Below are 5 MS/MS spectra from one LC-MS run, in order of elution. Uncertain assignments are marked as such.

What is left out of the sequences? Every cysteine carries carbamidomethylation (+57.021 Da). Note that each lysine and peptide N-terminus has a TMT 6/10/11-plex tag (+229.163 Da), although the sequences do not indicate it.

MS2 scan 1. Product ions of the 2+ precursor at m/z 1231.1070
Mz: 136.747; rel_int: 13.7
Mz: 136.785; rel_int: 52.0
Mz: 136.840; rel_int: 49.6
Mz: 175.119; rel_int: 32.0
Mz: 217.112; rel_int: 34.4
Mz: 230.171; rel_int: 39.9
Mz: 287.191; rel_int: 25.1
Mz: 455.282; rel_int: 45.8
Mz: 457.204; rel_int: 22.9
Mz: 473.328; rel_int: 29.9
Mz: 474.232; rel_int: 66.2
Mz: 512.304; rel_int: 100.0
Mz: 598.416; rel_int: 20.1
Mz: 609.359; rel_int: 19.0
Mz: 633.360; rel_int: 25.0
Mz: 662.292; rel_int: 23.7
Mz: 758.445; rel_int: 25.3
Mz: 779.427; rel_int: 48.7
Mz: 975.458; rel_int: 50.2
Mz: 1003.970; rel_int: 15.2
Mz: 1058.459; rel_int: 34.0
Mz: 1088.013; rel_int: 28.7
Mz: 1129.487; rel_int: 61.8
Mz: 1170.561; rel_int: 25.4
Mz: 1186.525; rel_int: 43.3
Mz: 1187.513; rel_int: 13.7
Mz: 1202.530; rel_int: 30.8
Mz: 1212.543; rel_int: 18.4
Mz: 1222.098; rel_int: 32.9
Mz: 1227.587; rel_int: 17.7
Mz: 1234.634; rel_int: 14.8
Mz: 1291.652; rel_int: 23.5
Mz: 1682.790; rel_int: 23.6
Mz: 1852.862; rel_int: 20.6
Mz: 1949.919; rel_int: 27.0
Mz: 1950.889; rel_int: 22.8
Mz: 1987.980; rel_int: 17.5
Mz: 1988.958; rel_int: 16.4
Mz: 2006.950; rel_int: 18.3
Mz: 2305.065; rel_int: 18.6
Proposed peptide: GPAGPP[Oxidation]GPP[Oxidation]GTSGPP[Oxidation]GLQGMP[Oxidation]GER (0.35)
Peak annotations: 175.119 -> y1, 230.171 -> tag ion, 287.191 -> b1, 455.282 -> b3, 457.204 -> y4-NH3, 474.232 -> y4, 512.304 -> b4, 609.359 -> b5, 662.292 -> y6, 779.427 -> b7, 975.458 -> y20²⁺, 1003.970 -> y21²⁺, 1088.013 -> y23²⁺, 1170.561 -> y11, 1222.098 -> p-H2O²⁺, 1227.587 -> y12, 1234.634 -> b12, 1291.652 -> b13, 1682.790 -> y17, 1852.862 -> y19, 1949.919 -> y20, 1987.980 -> b20, 2006.950 -> y21

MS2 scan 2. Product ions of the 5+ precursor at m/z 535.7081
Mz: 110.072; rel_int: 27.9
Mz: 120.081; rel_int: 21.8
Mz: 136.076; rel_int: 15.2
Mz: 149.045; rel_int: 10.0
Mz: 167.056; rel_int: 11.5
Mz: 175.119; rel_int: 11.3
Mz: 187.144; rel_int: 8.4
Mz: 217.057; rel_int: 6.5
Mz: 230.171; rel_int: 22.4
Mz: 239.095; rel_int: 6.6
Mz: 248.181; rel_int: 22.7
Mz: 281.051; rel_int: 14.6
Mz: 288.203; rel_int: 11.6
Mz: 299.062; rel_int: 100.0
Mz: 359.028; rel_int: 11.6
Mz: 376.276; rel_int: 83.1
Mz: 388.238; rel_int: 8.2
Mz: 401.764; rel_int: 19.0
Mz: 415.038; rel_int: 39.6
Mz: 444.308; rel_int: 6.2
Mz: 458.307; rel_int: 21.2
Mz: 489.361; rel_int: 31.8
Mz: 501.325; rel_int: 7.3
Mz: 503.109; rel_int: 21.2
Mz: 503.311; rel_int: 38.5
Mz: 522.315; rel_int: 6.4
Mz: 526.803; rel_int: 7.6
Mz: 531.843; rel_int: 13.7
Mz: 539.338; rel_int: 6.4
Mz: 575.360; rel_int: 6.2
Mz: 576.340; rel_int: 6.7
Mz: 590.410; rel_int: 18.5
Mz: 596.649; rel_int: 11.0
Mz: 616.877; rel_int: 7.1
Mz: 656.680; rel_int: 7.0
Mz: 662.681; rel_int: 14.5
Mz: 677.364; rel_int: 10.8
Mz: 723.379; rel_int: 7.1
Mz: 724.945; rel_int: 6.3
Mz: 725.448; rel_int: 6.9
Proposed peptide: KSQIFSTASDNQPTVTIK and a sodium ion in place of a proton (+21.982 Da), position not fixed by the fragments (0.40)
Peak annotations: 120.081 -> Imm-F, 230.171 -> tag ion, 376.276 -> y1, 401.764 -> b3²⁺, 458.307 -> b4²⁺, 489.361 -> y2, 531.843 -> b5²⁺, 575.360 -> b6²⁺, 590.410 -> y3, 616.877 -> b7-H2O²⁺, 677.364 -> y10²⁺

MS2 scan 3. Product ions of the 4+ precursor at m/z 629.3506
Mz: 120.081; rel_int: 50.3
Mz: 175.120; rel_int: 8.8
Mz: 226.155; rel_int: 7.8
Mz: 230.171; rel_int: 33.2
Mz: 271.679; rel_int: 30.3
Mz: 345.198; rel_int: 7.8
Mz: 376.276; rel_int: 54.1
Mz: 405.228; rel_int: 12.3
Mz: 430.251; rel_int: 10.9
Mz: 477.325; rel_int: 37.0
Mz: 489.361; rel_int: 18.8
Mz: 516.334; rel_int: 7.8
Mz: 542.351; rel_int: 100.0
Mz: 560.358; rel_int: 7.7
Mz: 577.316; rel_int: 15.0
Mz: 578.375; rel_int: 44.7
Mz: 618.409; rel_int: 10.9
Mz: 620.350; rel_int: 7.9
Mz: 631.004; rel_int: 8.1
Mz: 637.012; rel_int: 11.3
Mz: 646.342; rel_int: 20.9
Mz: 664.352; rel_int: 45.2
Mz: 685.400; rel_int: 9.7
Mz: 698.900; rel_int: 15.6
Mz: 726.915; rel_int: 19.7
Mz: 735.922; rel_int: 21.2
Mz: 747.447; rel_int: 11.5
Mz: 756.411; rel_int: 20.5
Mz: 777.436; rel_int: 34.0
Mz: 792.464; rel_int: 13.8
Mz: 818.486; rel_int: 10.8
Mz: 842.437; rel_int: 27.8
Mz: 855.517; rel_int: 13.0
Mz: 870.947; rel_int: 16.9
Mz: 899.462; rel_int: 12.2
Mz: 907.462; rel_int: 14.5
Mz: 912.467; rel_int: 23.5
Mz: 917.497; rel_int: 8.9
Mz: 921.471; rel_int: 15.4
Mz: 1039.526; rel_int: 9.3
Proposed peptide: EAFSLFDKDGDGT[Dehydrated]ITTK (0.80); EAFSLFDKDGDGTIT[Dehydrated]TK (0.05)
The peaks do not settle the modification site.
Peak annotations (top candidate): 120.081 -> Imm-F, 230.171 -> tag ion, 376.276 -> y1, 430.251 -> b2, 477.325 -> y2, 560.358 -> y3-H2O, 577.316 -> b3, 578.375 -> y3, 646.342 -> b4-H2O, 664.352 -> b4, 698.900 -> b8²⁺, 756.411 -> b9²⁺, 777.436 -> b5, 842.437 -> b11²⁺, 870.947 -> b12²⁺, 912.467 -> b13²⁺, 917.497 -> y13-NH3²⁺, 1039.526 -> b7

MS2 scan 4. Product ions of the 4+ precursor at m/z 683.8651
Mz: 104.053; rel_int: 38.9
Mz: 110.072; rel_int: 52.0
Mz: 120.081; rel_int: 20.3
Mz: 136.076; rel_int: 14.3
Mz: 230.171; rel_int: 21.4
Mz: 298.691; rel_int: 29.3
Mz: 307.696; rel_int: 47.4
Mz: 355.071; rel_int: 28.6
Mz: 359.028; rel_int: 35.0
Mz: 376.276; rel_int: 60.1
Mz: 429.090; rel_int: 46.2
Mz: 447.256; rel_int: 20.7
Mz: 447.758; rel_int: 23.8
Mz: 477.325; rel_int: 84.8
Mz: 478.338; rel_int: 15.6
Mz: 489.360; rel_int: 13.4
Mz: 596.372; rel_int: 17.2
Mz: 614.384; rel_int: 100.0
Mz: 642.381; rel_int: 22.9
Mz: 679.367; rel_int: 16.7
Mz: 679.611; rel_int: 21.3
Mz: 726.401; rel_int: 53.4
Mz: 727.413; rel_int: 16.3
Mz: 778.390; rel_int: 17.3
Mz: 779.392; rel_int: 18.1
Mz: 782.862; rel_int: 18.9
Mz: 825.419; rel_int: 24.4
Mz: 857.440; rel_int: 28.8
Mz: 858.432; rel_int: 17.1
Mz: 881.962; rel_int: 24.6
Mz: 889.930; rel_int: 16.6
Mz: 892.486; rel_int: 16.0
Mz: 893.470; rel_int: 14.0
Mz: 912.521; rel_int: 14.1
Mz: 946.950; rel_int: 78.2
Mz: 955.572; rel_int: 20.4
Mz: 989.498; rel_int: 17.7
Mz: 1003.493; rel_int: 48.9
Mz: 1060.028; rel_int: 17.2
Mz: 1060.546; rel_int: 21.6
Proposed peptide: DGPLNMILDDGGDLTNLIHTK with a sodium ion in place of a proton (+21.982 Da) (unlocalised) (0.40)
Peak annotations: 104.053 -> Imm-M, 110.072 -> Imm-H, 230.171 -> tag ion, 298.691 -> y3-H2O²⁺, 307.696 -> y3²⁺, 376.276 -> y1, 477.325 -> y2, 596.372 -> y3-H2O, 614.384 -> y3, 642.381 -> y9²⁺, 679.367 -> p-H2O⁴⁺, 679.611 -> p-NH3⁴⁺, 726.401 -> b5, 825.419 -> y13²⁺, 857.440 -> b6, 881.962 -> y14²⁺

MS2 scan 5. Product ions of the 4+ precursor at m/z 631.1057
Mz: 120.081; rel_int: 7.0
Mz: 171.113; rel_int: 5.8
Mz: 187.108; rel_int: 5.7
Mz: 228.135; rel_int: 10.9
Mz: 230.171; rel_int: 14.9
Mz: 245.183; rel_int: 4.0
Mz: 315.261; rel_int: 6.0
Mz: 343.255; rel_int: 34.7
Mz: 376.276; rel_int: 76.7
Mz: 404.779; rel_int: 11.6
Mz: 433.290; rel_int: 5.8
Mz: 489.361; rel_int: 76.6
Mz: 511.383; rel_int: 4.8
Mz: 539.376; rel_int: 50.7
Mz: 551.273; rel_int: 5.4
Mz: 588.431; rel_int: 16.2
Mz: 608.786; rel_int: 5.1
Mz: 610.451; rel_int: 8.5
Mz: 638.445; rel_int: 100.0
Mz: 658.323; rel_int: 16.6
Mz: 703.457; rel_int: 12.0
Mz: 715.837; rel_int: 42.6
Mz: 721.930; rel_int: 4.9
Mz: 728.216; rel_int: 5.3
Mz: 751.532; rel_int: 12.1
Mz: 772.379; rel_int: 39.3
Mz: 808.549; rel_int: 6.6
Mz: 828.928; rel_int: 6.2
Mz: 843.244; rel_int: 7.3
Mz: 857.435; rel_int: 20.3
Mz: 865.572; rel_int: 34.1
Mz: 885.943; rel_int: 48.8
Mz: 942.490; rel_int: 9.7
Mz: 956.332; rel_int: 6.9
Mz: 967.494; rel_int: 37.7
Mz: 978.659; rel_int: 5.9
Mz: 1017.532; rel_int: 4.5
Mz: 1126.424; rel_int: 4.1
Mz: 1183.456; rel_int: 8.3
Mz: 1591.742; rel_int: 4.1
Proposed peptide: LPVVIGGLLDVDCSEDVIK, carrying a sodium ion in place of a proton (+21.982 Da) at an undetermined site (0.90)
Organism: Rattus norvegicus
Peak annotations: 171.113 -> int IG, 228.135 -> int IGG, 230.171 -> tag ion, 245.183 -> y2²⁺, 315.261 -> a1, 343.255 -> b1, 376.276 -> y1, 489.361 -> y2, 511.383 -> a3, 539.376 -> b3, 588.431 -> y3, 608.786 -> y8²⁺, 610.451 -> a4, 638.445 -> b4, 658.323 -> y9²⁺, 703.457 -> y4, 715.837 -> y10²⁺, 751.532 -> b5, 772.379 -> y11²⁺, 808.549 -> b6, 828.928 -> y12²⁺, 857.435 -> y13²⁺, 865.572 -> b7, 885.943 -> y14²⁺, 942.490 -> y15²⁺, 978.659 -> b8

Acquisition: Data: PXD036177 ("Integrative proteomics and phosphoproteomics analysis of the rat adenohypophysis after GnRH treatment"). Species of origin: Rattus norvegicus. Conditions of this sample: material: adenohypophysis; multiplexed conditions: negative control and GnRH (gonadorelin) treated. The proteins had been digested by trypsin. Measured on Q Exactive HF (HCD).